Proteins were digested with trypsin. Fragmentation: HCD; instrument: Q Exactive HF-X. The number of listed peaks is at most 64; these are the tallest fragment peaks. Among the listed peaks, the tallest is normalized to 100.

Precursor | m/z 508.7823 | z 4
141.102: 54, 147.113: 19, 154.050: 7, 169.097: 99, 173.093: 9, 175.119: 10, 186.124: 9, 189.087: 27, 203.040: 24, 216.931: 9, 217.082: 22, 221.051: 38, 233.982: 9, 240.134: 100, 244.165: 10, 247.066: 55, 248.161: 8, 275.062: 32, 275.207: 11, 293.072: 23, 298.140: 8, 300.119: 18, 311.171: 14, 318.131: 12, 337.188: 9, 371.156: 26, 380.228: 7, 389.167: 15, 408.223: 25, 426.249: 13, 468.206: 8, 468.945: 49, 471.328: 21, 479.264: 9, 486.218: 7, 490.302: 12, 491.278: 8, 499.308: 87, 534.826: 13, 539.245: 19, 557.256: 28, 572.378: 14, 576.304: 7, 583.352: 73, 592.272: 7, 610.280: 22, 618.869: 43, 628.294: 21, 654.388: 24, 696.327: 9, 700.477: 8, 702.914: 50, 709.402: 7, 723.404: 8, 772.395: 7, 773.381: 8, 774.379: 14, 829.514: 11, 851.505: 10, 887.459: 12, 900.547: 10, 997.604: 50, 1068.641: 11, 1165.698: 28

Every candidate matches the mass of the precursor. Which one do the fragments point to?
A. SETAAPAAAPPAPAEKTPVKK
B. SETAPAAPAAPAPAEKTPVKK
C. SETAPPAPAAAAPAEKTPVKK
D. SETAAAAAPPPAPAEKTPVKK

Select B (SETAPAAPAAPAPAEKTPVKK).

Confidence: very strong, 99%
Peak identities: {"240.134": "internal APA", "169.097": "internal AP", "499.308": "y9++", "583.352": "y11++", "141.102": "internal AP-CO", "702.914": "y14++", "997.604": "y9", "468.945": "y14+++", "618.869": "y12++", "1165.698": "y11", "557.256": "b6", "189.087": "a2", "371.156": "b4-H2O", "408.223": "internal PAAPA", "654.388": "y13++", "217.082": "b2", "610.280": "b7-H2O", "471.328": "y4", "628.294": "b7", "539.245": "b6-H2O", "147.113": "y1", "300.119": "b3-H2O", "389.167": "b4", "572.378": "y5", "311.171": "internal APAA", "534.826": "y10++", "490.302": "y9-H2O++", "318.131": "b3", "275.207": "y2", "1068.641": "y10", "829.514": "y7", "900.547": "y8", "479.264": "internal PAAPAA", "337.188": "internal PAAP", "173.093": "internal TA", "700.477": "y6", "468.206": "b5-H2O", "298.140": "internal PAE", "486.218": "b5", "772.395": "b17-H2O++"}